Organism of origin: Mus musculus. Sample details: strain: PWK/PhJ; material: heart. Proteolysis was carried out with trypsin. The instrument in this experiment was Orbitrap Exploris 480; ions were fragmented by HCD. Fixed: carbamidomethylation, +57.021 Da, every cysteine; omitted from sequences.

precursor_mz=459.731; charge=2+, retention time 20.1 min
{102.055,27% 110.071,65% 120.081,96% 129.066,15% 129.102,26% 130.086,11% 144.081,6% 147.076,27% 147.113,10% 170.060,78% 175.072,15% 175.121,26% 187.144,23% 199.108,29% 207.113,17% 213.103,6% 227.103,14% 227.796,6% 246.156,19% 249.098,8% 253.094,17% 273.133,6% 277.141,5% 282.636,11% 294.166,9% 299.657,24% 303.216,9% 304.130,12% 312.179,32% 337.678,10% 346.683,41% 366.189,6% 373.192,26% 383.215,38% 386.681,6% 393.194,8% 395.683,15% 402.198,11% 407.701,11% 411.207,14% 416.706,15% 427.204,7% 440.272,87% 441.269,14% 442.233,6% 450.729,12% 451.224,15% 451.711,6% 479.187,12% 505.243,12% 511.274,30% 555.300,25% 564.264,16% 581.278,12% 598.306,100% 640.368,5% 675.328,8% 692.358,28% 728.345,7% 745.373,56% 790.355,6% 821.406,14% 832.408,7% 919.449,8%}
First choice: PEHDHRK
Probability: 99%
Other contenders: nothing close
Explained intensity: 35% | Source protein: Cytochrome c1, heme protein, mitochondrial (Cyc1, Q9D0M3) | Protein positions: 280-286 | Taxon: Mus musculus | Neutral mass: 917.447 Da | Termini: one end was not made by the enzyme
Assignments: 147.11 y1, 303.22 y2, 440.27 y3, 555.30 y4, 692.36 y5, 346.68 y5++, 821.41 y6, 411.21 y6++, 227.10 b2, 479.19 b4, 386.68 b6++, 129.10 y1-H2O, 130.09 y1-NH3, 675.33 y5-NH3, 337.68 y5-H2O++, 402.20 y6-H2O++, 199.11 a2, 450.73 precursor-H2O++, 451.22 precursor-NH3++, 102.06 Imm-E, 110.07 Imm-H